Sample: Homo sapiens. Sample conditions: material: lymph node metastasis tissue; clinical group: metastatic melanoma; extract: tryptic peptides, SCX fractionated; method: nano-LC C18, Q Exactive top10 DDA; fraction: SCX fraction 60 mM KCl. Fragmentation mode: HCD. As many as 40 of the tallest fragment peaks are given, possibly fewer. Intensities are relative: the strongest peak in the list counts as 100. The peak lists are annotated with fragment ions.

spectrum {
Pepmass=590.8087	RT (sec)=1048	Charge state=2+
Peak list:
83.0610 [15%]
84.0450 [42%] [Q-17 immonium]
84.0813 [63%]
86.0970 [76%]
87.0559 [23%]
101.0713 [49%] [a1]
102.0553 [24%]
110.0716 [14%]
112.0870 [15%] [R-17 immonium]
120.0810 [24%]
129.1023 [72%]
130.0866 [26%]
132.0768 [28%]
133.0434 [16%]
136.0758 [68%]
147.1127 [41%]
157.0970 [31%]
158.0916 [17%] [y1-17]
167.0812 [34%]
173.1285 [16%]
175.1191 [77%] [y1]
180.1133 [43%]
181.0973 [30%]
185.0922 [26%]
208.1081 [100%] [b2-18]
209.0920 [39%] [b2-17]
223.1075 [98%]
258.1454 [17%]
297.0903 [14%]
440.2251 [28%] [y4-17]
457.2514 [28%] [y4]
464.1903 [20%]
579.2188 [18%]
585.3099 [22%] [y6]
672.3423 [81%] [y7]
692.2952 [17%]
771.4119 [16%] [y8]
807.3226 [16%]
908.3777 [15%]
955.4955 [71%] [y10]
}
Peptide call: QPPSVSGAPGQR (high, 99%)
Modifications: none | Formula: C49H81N17O17 | Monoisotopic mass: 1179.5996 Da | Explained intensity: 40% | Bond coverage: 6 of 11 | Order not shown by the fragments: Q1-P2, P3-S4, G7-A8, P9-Q11